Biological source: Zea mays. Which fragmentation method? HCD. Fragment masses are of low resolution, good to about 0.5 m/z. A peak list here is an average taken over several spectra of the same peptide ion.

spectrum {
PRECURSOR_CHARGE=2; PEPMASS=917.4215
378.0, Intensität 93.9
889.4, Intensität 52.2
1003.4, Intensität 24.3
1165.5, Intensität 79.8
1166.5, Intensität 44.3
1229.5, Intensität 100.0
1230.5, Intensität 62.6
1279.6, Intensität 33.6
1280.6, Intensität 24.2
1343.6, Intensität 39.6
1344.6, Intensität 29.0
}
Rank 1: TM(ox)EINPENPIM(ox)DELR (fairly high)
Mods: oxidation on M2 and oxidation on M11; Intensity explained: 69%; Backbone bonds with an ion: 5 of 14; Order not shown by the fragments: T1-E3, P6-E7, P9-R15
Peak annotations: 1229.5 (y10), 378.0 (b3), 1230.5 (y10 13C), 889.4 (y7), 1343.6 (y11), 1344.6 (y11 13C), 1003.4 (y8)